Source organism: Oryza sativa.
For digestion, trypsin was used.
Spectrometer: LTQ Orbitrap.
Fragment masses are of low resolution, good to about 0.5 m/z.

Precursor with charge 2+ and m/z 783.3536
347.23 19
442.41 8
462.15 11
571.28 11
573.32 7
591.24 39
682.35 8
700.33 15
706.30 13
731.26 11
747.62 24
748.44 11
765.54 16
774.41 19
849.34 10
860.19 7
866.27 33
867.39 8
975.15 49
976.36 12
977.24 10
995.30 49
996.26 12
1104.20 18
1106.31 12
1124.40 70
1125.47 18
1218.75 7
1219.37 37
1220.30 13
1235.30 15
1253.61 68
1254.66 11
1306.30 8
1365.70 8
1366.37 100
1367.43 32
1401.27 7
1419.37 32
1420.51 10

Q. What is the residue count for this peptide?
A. 13 residues.

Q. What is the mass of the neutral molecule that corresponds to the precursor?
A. Taking the proton mass 1.00728 off the m/z and then multiplying by 2 gives 1564.693 Da.

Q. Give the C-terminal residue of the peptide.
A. Lysine [K].

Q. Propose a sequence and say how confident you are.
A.
1. AKLEEEC[Carbamidomethyl]DEDSLK (99%)

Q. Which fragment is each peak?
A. 347.23 is y3, 462.15 is y4, 591.24 is y5, 706.30 is y6, 866.27 is y7, 995.30 is y8, 1124.40 is y9, 1253.61 is y10, 1366.37 is y11, 747.62 is y12++, 571.28 is b5, 700.33 is b6, 860.19 is b7, 1219.37 is b10, 1306.30 is b11, 1419.37 is b12, 573.32 is y5-H2O, 849.34 is y7-NH3, 1106.31 is y9-H2O, 1235.30 is y10-H2O, 682.35 is b6-H2O, 774.41 is parent-H2O++, 867.39 is y7 isotope, 996.26 is y8 isotope, 1125.47 is y9 isotope, 1220.30 is b10 isotope, 1254.66 is y10 isotope, 1367.43 is y11 isotope, 1420.51 is b12 isotope

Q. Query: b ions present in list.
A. b5, b6, b7, b10, b11 and b12.